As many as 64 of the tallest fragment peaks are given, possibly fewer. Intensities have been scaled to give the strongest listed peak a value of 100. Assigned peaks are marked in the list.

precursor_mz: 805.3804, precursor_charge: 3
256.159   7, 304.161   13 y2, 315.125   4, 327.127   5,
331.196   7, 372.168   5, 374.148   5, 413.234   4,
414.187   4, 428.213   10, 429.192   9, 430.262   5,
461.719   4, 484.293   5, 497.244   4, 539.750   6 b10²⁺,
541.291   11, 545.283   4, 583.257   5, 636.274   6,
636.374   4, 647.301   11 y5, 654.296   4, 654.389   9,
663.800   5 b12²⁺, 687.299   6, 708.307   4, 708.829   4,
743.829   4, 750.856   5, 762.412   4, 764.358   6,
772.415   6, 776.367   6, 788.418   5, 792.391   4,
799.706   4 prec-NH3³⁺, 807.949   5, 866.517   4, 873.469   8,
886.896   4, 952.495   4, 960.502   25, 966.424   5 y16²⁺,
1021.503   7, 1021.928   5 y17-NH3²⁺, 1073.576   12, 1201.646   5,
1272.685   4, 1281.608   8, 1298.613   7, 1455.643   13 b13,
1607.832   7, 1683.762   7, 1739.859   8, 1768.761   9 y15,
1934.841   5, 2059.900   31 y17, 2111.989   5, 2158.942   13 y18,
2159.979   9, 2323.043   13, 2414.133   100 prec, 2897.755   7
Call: VGVVQYSHEGTFEAIQLDDER with a sodium ion in place of a proton (+21.982 Da); the site is not settled (low, 40%)
Measured neutral mass: 2413.119 Da

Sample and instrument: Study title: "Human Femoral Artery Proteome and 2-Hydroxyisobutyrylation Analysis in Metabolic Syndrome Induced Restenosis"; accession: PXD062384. Organism: Homo sapiens. Proteins were proteolysed with trypsin. The experiment used timsTOF Pro as its mass spectrometer. Charge deconvolution was applied to those fragments whose charge was readable.